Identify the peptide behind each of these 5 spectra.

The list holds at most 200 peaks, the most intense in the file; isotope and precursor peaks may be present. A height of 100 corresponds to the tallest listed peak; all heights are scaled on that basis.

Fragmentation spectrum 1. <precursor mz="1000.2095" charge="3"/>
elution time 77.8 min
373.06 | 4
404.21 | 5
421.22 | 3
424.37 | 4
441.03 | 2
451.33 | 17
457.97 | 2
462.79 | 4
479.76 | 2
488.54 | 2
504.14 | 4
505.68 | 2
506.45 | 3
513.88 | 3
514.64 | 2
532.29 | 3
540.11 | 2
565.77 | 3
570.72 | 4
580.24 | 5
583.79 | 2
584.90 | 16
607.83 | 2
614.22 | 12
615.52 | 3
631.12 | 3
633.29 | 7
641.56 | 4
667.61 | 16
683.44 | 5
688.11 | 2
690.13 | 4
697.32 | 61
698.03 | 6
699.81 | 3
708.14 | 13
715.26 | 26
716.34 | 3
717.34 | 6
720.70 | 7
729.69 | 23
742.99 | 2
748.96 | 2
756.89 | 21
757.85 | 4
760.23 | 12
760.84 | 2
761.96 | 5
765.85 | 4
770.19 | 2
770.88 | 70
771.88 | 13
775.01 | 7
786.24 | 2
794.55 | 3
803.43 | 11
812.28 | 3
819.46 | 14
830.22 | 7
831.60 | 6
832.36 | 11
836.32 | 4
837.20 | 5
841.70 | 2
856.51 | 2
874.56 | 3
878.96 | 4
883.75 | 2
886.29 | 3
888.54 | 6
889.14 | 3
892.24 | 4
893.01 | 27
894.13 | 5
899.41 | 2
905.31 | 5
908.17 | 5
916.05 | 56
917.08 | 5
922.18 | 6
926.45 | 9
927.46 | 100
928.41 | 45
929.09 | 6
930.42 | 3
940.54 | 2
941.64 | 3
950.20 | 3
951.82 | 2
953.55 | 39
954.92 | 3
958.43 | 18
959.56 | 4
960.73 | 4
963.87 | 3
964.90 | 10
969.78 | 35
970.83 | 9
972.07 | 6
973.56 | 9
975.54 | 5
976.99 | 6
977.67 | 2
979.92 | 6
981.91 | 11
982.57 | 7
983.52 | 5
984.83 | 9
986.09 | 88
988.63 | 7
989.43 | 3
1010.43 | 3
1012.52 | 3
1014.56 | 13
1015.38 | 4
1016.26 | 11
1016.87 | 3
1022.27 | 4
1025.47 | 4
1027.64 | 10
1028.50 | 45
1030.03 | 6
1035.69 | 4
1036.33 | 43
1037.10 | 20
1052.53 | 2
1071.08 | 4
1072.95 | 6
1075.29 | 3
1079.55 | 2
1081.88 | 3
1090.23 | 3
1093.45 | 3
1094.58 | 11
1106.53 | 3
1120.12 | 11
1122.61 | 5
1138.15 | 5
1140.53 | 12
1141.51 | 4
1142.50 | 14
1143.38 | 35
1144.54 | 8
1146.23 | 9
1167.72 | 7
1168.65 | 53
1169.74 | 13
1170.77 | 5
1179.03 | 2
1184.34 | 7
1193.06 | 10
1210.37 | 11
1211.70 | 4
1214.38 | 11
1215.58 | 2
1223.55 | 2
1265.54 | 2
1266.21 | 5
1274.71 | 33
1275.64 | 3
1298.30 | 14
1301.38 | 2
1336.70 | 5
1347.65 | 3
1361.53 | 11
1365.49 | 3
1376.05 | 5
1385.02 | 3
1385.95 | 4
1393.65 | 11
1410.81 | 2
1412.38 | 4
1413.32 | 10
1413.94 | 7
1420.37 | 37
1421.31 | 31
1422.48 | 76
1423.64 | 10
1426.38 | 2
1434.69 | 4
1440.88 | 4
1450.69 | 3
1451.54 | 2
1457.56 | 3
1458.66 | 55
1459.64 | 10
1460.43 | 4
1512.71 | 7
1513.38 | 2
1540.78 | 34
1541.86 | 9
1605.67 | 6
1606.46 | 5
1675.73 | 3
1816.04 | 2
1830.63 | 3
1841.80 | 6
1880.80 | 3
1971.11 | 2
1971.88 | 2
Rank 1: (tmtpro)-VRAEPTPLPQFPFADTPDTYK(tmtpro) (99%)
Elemental formula: C127[13C]14H214N28[15N]4O39 | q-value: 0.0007 | From protein: Titin (TTN, Q8WZ42) | Location: 871-891
Matched peaks:
- 451.33: y1 +K(tmtpro)
- 614.22: y2 +Y
- 715.26: y3 +T
- 927.46: y5 +PD
- 1028.50: y6 +T
- 1143.38: y7 +D
- 1361.53: y9 +FA
- 1458.66: y10 +P
- 729.69: y10++
- 1605.67: y11 +F
- 803.43: y11++
- 916.05: y13++ +PQ
- 1120.12: y17++
- 1298.30: y20++ +RAE
- 404.21: b1 +(tmtpro)-V
- 958.43: b6
- 1168.65: b8 +PL
- 584.90: b8++
- 1393.65: b10 +PQ
- 697.32: b10++
- 1540.78: b11 +F
- 770.88: b11++
- 819.46: b12++ +P
- 893.01: b13++ +F
- 986.09: b15++ +AD
- 1036.33: b16++ +T
- 1142.50: b18++ +PD
- 1193.06: b19++ +T
- 1274.71: b20++ +Y
- 1010.43: y6-H2O
- 532.29: a2
- 1027.64: b16-H2O++ or a7
- 716.34: y3 13C
- 959.56: b6 13C
- 1144.54: y7 13C
- 1169.74: b8 13C
- 1459.64: y10 13C
- 1541.86: b11 13C

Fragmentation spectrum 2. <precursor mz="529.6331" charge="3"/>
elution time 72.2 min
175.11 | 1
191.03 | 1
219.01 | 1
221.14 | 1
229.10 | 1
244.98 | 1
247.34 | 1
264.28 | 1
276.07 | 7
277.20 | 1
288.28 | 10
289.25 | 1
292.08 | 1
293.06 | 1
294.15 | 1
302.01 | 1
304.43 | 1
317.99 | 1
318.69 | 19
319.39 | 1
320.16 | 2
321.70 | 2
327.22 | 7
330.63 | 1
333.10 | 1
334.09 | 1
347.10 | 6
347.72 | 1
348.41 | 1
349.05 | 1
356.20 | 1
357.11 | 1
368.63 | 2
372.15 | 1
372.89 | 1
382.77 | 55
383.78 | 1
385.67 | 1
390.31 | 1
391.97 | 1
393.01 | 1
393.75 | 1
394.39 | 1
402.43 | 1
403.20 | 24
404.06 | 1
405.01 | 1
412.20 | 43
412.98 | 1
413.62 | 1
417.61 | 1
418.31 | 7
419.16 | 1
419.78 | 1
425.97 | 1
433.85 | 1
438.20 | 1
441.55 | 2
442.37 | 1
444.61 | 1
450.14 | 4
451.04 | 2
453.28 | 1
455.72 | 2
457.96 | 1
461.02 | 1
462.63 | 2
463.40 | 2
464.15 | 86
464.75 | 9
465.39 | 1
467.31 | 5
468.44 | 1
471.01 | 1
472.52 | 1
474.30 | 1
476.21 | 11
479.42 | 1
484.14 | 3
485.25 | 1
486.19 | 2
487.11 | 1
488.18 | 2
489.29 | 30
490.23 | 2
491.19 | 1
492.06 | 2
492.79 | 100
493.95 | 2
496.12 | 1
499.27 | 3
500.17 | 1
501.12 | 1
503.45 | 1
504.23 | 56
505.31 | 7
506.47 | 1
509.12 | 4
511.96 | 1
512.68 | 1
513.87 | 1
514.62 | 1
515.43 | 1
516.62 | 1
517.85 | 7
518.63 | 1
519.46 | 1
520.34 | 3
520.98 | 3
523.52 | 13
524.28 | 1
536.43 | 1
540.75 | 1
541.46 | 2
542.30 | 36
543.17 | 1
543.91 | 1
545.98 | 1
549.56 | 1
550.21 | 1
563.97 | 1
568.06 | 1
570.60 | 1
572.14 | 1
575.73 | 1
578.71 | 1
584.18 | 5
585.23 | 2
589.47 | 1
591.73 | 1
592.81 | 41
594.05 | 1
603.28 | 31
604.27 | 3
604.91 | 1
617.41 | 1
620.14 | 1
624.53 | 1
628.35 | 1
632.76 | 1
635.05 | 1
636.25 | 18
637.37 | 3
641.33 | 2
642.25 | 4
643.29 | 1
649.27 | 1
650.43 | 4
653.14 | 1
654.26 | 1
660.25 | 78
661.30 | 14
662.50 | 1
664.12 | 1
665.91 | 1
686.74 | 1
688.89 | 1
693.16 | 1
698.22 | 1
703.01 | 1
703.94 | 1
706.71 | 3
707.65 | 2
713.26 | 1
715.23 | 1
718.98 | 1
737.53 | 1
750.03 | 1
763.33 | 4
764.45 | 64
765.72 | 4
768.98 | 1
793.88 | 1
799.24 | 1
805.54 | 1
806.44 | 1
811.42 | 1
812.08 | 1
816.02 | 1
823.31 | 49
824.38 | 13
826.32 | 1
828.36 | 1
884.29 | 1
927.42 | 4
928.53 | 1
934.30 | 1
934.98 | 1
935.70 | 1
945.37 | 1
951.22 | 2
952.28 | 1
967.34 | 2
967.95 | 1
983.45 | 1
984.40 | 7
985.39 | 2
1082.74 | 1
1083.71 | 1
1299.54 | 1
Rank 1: (tmtpro)-IAFQYGVTDLR (99%)
Elemental formula: C67[13C]7H116N16[15N]2O20 | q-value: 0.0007 | From protein: Myosin-binding protein C, cardiac-type (MYBPC3, Q14896) | Location: 336-346
Matched peaks:
- 288.28: y2 +LR
- 403.20: y3 +D
- 504.23: y4 +T
- 603.28: y5 +V
- 660.25: y6 +G
- 823.31: y7 +Y
- 412.20: y7++
- 476.21: y8++ +Q
- 418.31: b1 +(tmtpro)-I
- 489.29: b2 +A
- 636.25: b3 +F
- 318.69: b3++
- 764.45: b4 +Q
- 382.77: b4++
- 927.42: b5 +Y
- 464.15: b5++
- 984.40: b6 +G
- 492.79: b6++
- 542.30: b7++ +V
- 592.81: b8++ +T
- 650.43: b9++ +D
- 486.19: y4-H2O
- 467.31: y8-H2O++
- 641.33: b9-H2O++
- 523.52: precursor-H2O+++
- 404.06: y3 13C
- 419.16: b1 13C
- 487.11: y4-H2O 13C
- 490.23: b2 13C
- 505.31: y4 13C
- 604.27: y5 13C
- 637.37: b3 13C
- 661.30: y6 13C
- 824.38: y7 13C
- 928.53: b5 13C
- 985.39: b6 13C

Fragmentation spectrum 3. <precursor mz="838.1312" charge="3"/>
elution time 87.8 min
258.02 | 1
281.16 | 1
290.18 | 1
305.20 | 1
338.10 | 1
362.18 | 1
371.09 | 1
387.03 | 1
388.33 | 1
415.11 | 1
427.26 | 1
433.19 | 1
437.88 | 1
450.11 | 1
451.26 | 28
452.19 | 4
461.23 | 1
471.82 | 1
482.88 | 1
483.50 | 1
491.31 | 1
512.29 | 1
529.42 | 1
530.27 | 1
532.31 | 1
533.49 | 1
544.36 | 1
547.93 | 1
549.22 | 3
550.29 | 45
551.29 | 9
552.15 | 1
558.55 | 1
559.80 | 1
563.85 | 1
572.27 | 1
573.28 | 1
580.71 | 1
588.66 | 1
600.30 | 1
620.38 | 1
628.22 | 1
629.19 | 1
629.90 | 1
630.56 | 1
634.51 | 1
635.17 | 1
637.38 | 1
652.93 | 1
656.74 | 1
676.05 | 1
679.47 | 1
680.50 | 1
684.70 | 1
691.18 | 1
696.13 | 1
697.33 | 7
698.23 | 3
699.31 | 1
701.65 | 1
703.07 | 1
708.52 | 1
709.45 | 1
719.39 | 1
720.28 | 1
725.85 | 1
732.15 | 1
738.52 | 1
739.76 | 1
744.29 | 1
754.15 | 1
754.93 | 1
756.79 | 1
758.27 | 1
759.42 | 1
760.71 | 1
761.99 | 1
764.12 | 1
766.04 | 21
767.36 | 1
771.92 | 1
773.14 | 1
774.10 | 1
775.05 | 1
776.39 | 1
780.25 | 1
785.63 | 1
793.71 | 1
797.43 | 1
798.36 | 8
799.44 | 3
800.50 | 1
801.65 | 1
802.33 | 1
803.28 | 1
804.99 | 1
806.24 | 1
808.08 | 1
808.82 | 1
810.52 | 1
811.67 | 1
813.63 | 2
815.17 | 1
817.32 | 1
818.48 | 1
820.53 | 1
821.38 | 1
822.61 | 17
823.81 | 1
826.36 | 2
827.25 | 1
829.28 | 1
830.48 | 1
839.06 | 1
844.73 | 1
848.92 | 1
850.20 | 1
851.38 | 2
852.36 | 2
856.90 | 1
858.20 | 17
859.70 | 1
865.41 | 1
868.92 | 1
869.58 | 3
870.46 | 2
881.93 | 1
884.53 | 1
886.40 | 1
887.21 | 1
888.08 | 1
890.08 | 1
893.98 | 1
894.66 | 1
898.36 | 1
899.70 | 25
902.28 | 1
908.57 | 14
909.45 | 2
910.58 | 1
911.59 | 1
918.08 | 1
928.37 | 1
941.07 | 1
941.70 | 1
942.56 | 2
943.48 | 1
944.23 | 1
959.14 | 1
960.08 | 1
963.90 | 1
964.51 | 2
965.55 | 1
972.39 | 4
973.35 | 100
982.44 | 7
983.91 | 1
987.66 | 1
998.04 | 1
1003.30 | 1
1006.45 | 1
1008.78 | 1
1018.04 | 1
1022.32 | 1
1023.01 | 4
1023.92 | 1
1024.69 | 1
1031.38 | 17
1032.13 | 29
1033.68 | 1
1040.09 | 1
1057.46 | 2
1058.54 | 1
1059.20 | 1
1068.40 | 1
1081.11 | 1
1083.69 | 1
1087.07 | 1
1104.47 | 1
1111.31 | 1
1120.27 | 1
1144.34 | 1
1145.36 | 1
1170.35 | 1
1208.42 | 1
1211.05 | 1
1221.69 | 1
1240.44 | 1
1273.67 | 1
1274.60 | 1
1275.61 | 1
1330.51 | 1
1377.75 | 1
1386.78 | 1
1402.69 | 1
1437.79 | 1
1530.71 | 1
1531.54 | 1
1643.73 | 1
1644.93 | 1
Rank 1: (tmtpro)-GPAVEALDSEQEIATFVK(tmtpro) (99%)
Elemental formula: C100[13C]14H184N22[15N]4O36 | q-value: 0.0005 | From protein: Titin (TTN, Q8WZ42) | Location: 3742-3759
Matched peaks:
- 451.26: y1 +K(tmtpro)
- 550.29: y2 +V
- 697.33: y3 +F
- 798.36: y4 +T
- 982.44: y6 +IA
- 1057.46: b8
- 766.04: b12++
- 822.61: b13++ +I
- 858.20: b14++ +A
- 908.57: b15++ +T
- 1031.38: b17++ +FV
- 851.38: y5-H2O
- 899.70: b15-H2O++
- 973.35: b16-H2O++
- 452.19: y1 13C
- 551.29: y2 13C
- 698.23: y3 13C
- 799.44: y4 13C
- 852.36: y5-H2O 13C
- 1058.54: b8 13C

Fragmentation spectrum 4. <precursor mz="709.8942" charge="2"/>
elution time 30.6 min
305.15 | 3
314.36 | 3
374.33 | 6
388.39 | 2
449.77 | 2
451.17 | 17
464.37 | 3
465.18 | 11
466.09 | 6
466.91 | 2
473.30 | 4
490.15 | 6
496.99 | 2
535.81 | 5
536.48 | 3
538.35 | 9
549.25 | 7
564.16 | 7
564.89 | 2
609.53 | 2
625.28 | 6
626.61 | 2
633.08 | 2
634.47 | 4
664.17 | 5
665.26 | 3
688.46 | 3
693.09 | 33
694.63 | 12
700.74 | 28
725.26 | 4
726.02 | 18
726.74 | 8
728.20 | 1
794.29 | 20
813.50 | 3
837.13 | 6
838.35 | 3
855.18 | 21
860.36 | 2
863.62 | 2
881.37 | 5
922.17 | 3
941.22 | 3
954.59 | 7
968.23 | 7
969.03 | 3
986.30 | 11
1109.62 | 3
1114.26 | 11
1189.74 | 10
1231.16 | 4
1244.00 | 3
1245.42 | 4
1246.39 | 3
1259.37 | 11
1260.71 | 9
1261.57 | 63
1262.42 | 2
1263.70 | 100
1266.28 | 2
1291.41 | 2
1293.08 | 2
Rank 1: (tmtpro)-C(cam)VETSSK(tmtpro) (99%)
Elemental formula: C47[13C]14H105N11[15N]4O20S | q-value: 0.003 | From protein: Titin (TTN, Q8WZ42) | Location: 32195-32201
Matched peaks:
- 451.17: y1 +K(tmtpro)
- 538.35: y2 +S
- 625.28: y3 +S
- 726.02: y4 +T
- 855.18: y5 +E
- 954.59: y6 +V
- 465.18: b1 +(tmtpro)-C(cam)
- 564.16: b2 +V
- 693.09: b3 +E
- 794.29: b4 +T
- 881.37: b5 +S
- 968.23: b6 +S
- 700.74: precursor-H2O++

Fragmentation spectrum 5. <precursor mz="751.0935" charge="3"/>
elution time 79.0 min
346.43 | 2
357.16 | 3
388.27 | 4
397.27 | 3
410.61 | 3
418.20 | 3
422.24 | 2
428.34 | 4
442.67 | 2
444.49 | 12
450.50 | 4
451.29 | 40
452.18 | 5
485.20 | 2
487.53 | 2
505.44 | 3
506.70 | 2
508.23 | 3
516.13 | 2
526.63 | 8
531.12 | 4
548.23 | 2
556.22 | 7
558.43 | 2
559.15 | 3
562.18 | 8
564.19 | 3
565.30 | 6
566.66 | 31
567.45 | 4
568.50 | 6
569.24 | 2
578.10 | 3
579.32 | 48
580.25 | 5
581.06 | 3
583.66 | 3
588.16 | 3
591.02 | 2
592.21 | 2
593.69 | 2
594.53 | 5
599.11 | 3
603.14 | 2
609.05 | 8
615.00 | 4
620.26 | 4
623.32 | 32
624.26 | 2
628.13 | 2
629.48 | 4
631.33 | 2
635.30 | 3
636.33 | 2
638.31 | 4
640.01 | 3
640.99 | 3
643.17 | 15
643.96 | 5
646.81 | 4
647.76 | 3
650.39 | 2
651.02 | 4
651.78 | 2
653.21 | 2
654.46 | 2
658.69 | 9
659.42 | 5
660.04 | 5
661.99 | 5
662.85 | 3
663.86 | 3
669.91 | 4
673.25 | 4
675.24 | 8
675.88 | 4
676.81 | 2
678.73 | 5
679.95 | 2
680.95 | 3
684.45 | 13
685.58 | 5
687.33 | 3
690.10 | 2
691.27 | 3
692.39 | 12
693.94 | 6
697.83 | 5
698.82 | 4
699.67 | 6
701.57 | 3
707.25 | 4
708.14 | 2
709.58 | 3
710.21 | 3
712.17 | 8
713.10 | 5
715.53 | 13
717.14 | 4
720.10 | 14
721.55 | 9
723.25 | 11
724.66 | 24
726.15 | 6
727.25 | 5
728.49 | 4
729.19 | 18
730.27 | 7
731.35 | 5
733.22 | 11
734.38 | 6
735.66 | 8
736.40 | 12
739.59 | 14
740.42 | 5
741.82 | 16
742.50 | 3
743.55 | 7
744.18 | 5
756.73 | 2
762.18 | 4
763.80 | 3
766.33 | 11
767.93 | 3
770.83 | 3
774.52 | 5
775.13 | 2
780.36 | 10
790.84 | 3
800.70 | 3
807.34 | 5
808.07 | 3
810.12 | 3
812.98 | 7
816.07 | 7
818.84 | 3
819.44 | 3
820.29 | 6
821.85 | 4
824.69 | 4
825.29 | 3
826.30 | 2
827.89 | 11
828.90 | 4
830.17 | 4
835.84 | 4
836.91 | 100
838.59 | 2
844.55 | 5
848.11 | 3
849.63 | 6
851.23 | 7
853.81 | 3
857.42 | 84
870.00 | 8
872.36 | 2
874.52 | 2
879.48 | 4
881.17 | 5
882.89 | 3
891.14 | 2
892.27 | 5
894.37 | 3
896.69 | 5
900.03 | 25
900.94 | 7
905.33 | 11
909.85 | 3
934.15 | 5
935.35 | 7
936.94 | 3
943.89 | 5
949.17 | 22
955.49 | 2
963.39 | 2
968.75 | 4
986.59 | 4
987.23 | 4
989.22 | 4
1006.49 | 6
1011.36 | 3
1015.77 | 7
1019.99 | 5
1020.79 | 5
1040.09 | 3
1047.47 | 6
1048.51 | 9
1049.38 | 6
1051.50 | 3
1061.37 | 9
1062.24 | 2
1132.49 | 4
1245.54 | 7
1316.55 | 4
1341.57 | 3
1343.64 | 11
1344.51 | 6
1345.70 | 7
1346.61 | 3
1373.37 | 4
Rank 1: (tmtpro)-WTQVNQAIADQLQK(tmtpro) (99%)
Elemental formula: C88[13C]14H165N23[15N]4O29 | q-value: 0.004 | From protein: Nesprin-2 (SYNE2, Q8WXH0) | Location: 5366-5379
Matched peaks:
- 451.29: y1 +K(tmtpro)
- 579.32: y2 +Q
- 692.39: y3 +L
- 1006.49: y6 +ADQ
- 766.33: y11++
- 720.10: b3 +(tmtpro)-WTQ
- 819.44: b4 +V
- 1061.37: b6 +NQ
- 566.66: b7++ +A
- 623.32: b8++ +I
- 658.69: b9++ +A
- 780.36: b11++ +DQ
- 836.91: b12++ +L
- 827.89: b12-H2O++
- 452.18: y1 13C
- 580.25: y2 13C
- 1062.24: b6 13C

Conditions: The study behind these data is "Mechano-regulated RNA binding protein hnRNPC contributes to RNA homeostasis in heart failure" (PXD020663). Biological source: Homo sapiens. The study asks how extracellular matrix remodelling in heart failure changes the RNA-binding protein hnRNPC, its localisation to the sarcomeric Z-disk, and alternative splicing. The proteomics part uses hnRNPC immunoprecipitation and TMT-labelled quantitative proteomics. FASP tryptic digestion, TMTpro 16-plex or TMT 10-plex labelling, basic reversed-phase prefractionation into 10 concatenated fractions, nanoLC on C18 Orbitrap Fusion Lumos, data-dependent SPS-MS3 reporter quantitation. Peptides were produced with trypsin as the protease. Fragmentation was carried out by CID, with Orbitrap Fusion Lumos as the instrument. MS2 resolution: low (0.5 m/z tolerance).